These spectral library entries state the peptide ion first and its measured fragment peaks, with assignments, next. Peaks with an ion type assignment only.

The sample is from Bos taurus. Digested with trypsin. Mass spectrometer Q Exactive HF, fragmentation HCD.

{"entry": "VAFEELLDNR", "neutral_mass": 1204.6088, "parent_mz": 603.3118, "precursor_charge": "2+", "data": [[143.118, 85.90, "a2"], [171.113, 65.55, "b2"], [175.119, 62.83, "y1"], [249.125, 65.06, "int(FE-CO)"], [277.118, 92.74, "int(FE)"], [289.161, 100.00, "y2"], [404.187, 46.54, "y3"], [630.359, 65.06, "y5"], [888.434, 73.13, "y7"], [1035.508, 72.99, "y8"]]}
How sure: 0.99

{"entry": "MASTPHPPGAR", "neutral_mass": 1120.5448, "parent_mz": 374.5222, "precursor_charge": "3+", "data": [[175.090, 25.51, "a2"], [175.119, 43.08, "y1"], [203.084, 10.04, "b2"], [304.140, 11.16, "b6-H2O 2+"], [366.200, 7.72, "y7 2+"], [400.230, 12.19, "y4"], [407.717, 8.67, "y8-H2O 2+"], [497.283, 100.00, "y5"], [634.331, 9.64, "y6"], [731.391, 16.62, "y7"]]}
How sure: 0.99